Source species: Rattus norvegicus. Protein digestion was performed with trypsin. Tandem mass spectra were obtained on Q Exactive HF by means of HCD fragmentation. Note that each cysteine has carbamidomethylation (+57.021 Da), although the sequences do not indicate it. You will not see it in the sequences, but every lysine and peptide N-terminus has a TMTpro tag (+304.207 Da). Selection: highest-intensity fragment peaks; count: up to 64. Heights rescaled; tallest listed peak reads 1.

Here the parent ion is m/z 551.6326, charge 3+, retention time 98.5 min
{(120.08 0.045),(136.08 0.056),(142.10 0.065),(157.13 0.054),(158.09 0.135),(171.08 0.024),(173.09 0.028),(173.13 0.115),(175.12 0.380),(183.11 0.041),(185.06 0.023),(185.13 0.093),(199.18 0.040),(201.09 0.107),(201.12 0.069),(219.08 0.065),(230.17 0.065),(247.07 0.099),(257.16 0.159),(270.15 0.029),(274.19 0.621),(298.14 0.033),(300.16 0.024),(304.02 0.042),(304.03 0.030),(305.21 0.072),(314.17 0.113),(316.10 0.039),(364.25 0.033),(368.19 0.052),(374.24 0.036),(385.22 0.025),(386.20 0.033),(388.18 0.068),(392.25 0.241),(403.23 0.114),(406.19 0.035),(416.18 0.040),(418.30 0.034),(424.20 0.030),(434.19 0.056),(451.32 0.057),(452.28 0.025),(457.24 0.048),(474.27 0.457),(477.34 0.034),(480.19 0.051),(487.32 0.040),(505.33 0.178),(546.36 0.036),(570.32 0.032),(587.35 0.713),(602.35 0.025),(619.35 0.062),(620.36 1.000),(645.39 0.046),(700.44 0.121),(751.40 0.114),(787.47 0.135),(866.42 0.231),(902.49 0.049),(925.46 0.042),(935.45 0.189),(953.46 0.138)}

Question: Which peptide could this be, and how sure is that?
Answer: SLDMDSIIAEVR (0.99)

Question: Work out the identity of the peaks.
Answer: internal IA-CO = 157.13, y1-NH3 = 158.09, internal AE-CO = 173.09, internal SI-CO = 173.13, y1 = 175.12, internal SI-H2O = 183.11, internal IA = 185.13, internal AE = 201.09, internal SI = 201.12, internal DM-CO = 219.08, internal DM = 247.07, y2-NH3 = 257.16, y2 = 274.19, internal AEV = 300.16, cleaved tag = 305.21, internal IAE = 314.17, a1 = 364.25, y3-H2O = 385.22, y3-NH3 = 386.20, b1 = 392.25, y3 = 403.23, y4-NH3 = 457.24, y4 = 474.27, a2 = 477.34, b2-H2O = 487.32, b2 = 505.33, y5-NH3 = 570.32, y5 = 587.35, b3-H2O = 602.35, b3 = 620.36, y6 = 700.44, b4 = 751.40, y7 = 787.47, b5 = 866.42, y8 = 902.49, a6 = 925.46, b6-H2O = 935.45, b6 = 953.46

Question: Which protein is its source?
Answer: Keratin, type II cytoskeletal 8 (Krt8, Q10758), residues 253 to 264; number of other genes with the same peptide: 1.

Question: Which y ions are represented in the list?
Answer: y1, y2, y3, y4, y5, y6, y7 and y8.